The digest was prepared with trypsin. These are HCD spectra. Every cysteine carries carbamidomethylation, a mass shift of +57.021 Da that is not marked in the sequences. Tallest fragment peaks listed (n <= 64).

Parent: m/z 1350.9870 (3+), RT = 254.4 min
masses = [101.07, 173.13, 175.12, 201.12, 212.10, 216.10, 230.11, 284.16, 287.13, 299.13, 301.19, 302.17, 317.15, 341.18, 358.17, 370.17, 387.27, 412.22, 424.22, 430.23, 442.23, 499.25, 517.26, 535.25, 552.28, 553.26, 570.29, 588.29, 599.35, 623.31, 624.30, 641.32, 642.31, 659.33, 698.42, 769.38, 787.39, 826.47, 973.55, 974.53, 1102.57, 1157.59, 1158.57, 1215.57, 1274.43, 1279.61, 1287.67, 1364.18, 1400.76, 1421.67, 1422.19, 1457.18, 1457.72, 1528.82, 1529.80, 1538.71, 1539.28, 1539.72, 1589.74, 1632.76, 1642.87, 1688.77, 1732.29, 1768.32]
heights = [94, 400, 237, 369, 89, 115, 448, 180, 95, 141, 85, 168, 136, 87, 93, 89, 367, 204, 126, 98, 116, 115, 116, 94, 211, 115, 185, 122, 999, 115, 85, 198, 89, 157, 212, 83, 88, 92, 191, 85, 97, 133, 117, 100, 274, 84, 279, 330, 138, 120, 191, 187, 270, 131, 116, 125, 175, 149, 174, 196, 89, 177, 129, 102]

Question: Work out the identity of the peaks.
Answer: 599.35 y5; 230.11 int. TQ; 173.13 a2; 201.12 b2; 387.27 y3; 1364.18 y23(2+); 1287.67 y11; 175.12 y1; 698.42 y6; 412.22 b4-18; 641.32 b7-18; 1632.76 y28(2+); 973.55 y8; 570.29 b6-18; 284.16 b3-18; 302.17 b3; 659.33 b7; 1539.72 b28(2+); 299.13 int. TQS-18; 1400.76 y12; 317.15 int. TQS; 1157.59 y19(2+); 1528.82 y13; 1538.71 y26(2+); 588.29 b6; 1421.67 y24(2+); 517.26 b5; 499.25 b5-18; 216.10 int. QS; 430.23 b4; 1102.57 y9; 287.13 int. QSA; 101.07 Imm-Q; 358.17 int. QSAA; 826.47 y7; 212.10 int. TQ-18; 642.31 b7-17; 787.39 b8; 769.38 b8-18

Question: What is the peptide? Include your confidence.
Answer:
* SLTQSAAQSTYADGIQDYWADHLQLGQEFQVPDVLR [99%]

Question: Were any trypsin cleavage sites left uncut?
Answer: None present.

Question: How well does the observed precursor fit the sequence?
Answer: Calculated m/z: 1350.9871; error: -0.1 ppm.

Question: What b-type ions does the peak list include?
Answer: b2, b3, b4, b5, b6, b7, b8 and b28.

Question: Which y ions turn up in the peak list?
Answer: y1, y3, y5, y6, y7, y8, y9, y11, y12, y13, y19, y23, y24, y26 and y28.